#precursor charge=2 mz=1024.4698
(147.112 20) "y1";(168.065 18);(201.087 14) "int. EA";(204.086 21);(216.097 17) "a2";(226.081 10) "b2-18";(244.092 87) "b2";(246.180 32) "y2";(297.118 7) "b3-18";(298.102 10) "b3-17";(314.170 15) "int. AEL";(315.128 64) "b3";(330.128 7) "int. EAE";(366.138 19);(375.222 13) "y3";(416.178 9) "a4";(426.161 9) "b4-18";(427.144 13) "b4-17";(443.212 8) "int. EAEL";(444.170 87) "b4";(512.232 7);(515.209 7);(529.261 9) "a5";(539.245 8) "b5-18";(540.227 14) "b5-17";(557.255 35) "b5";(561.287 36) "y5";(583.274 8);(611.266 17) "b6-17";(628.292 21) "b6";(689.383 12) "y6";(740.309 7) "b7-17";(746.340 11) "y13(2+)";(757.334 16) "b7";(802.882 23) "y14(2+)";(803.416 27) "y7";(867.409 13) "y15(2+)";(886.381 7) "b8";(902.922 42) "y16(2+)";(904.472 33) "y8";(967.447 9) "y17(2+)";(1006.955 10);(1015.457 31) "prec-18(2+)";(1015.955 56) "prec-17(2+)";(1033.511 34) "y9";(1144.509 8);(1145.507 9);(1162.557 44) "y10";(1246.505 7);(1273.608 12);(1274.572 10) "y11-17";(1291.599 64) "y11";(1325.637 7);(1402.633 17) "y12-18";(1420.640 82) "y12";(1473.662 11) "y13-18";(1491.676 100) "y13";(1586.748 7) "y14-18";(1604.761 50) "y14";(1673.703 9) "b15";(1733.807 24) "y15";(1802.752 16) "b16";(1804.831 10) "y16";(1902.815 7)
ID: NEAELAEEEETNKGEEVK, 0.99
PTMs: none
Elemental formula: C83H134N22O38
Monoisotopic mass: 2046.9229 Da
Mass error: +1.0 ppm
Matched intensity: 90%
Backbone bonds with an ion: 16 of 17
Stretches of unproven order: G14-E15

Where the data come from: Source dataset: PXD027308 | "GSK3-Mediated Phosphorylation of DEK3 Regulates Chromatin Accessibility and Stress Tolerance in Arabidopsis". The sample was obtained from Arabidopsis thaliana. Conditions of this sample: material: seedling nuclei; time: 10 days old; genotype: DEK3 T313A-GFP (phospho-null); treatment: GFP immunoprecipitation; extract: anti-GFP pull-down of cross-linked nuclear extract. For digestion, trypsin was used. Run on Q Exactive, fragmented with HCD.